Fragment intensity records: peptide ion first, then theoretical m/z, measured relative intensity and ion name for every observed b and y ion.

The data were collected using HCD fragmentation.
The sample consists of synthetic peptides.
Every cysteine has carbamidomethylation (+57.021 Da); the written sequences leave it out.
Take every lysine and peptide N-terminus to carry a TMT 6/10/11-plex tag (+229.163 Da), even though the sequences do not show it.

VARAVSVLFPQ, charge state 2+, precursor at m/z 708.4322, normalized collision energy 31
147.076 9 y(1)
244.129 100 y(2)
329.239 1 b(1)
391.198 10 y(3)
407.261 1 b(6)^2
456.795 5 b(7)^2
513.337 20 b(8)^2
586.871 36 b(9)^2
635.398 5 b(10)^2
912.583 3 b(7)
1025.667 9 b(8)
1172.735 22 b(9)

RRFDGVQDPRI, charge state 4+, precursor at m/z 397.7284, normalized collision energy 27
193.132 2 y(3)^2
268.827 32 b(4)^3
287.835 10 b(5)^3
320.857 4 b(6)^3
363.544 17 b(7)^3
364.208 4 y(6)^2
385.256 75 y(3)
401.547 4 y(10)^3
401.886 100 b(8)^3
402.738 9 b(4)^2
431.248 7 b(5)^2
480.782 12 b(6)^2
500.283 2 y(4)
544.812 6 b(7)^2
602.325 2 b(8)^2
628.341 2 y(5)
784.431 3 y(7)

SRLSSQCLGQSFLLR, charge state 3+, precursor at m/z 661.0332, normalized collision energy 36
175.119 81 y(1)
237.155 11 b(2)^2
288.203 11 y(2)
293.697 2 b(3)^2
317.202 3 b(1)
337.213 3 b(4)^2
380.729 8 b(5)^2
382.227 1 y(6)^2
401.287 10 y(3)
444.759 15 b(6)^2
524.774 45 b(7)^2
548.355 13 y(4)
581.316 21 b(8)^2
609.827 22 b(9)^2
635.388 36 y(5)
673.856 38 b(10)^2
717.372 76 b(11)^2
760.451 5 b(5)
763.446 18 y(6)
790.906 38 b(12)^2
820.468 100 y(7)
832.949 3 y(14)^2
847.448 24 b(13)^2
888.510 8 b(6)
903.990 22 b(14)^2
933.552 33 y(8)
1048.541 6 b(7)
1093.582 25 y(9)
1161.625 3 b(8)
1218.646 5 b(9)
1221.641 6 y(10)
1308.673 5 y(11)
1346.705 2 b(10)
1395.705 4 y(12)
1508.789 3 y(13)

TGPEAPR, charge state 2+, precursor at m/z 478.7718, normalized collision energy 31
175.119 33 y(1)
272.172 16 y(2)
331.218 18 b(1)
343.209 75 y(3)
388.239 14 b(2)
569.304 10 y(5)
614.335 100 b(4)
626.326 30 y(6)
685.372 79 b(5)
782.425 10 b(6)

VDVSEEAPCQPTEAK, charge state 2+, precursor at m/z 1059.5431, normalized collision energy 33
329.239 39 b(1)
376.276 53 y(1)
444.266 100 b(2)
447.313 53 y(2)
543.334 30 b(3)
576.355 13 y(3)
580.303 4 y(8)^2
615.821 1 y(9)^2
630.366 16 b(4)
677.403 3 y(4)
759.409 21 b(5)
774.456 58 y(5)
888.451 45 b(6)
902.514 6 y(6)
959.488 54 b(7)
1056.541 2 b(8)
1062.545 3 y(7)
1159.598 42 y(8)
1216.572 4 b(9)
1230.635 12 y(9)
1344.630 7 b(10)
1359.678 4 y(10)
1488.720 1 y(11)
1575.752 2 y(12)

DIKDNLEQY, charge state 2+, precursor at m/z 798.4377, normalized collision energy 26
310.140 6 y(2)
345.197 10 b(1)
458.281 4 b(2)
465.787 43 b(4)^2
522.808 12 b(5)^2
579.350 22 b(6)^2
643.871 79 b(7)^2
666.309 2 y(5)
707.901 100 b(8)^2
815.539 3 b(3)
930.566 13 b(4)
1044.609 5 b(5)
1138.594 7 y(7)
1157.693 7 b(6)
1251.678 10 y(8)
1286.736 16 b(7)

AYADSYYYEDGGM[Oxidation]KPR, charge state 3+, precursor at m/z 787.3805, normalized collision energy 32
175.119 25 y(1)
272.172 25 y(2)
301.207 100 b(1)
445.758 83 y(6)^2
464.271 17 b(2)
503.271 17 y(7)^2
535.308 8 b(3)
650.335 58 b(4)
737.367 33 b(5)
855.903 17 y(12)^2
900.430 50 b(6)
1005.535 8 y(7)
1030.467 8 y(15)^2
1063.493 42 b(7)
1355.599 8 b(9)
1470.626 33 b(10)

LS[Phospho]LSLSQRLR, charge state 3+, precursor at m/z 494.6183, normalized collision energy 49
175.119 100 y(1)
222.656 3 y(3)^2
286.685 4 y(4)^2
288.203 31 y(2)
330.201 4 y(5)^2
343.254 55 b(1)
386.743 4 y(6)^2
444.304 2 y(3)
486.801 3 y(8)^2
510.253 1 b(2)
659.395 7 y(5)
772.479 3 y(6)
859.511 5 y(7)

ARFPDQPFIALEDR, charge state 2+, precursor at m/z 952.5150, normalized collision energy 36
175.119 67 y(1)
290.146 30 y(2)
301.207 7 b(1)
419.188 4 y(3)
457.308 19 b(2)
521.288 7 b(7)^2
532.273 4 y(4)
594.822 24 b(8)^2
603.310 7 y(5)
604.377 4 b(3)
651.364 20 b(9)^2
686.882 26 b(10)^2
743.424 4 b(11)^2
807.946 3 b(12)^2
816.457 100 b(5)
865.459 13 b(13)^2
944.515 54 b(6)
960.515 15 y(8)
1088.573 70 y(9)
1188.636 5 b(8)
1203.600 3 y(10)
1300.653 21 y(11)
1372.757 6 b(10)
1447.722 11 y(12)
1485.842 3 b(11)
1614.884 9 b(12)
1729.911 17 b(13)

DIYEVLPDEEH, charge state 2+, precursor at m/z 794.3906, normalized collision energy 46
156.077 100 y(1)
285.119 7 y(2)
345.197 79 b(1)
414.162 2 y(3)
458.281 47 b(2)
529.189 2 y(4)
621.345 44 b(3)
626.242 4 y(5)
750.387 89 b(4)
849.456 17 b(5)
962.540 2 b(6)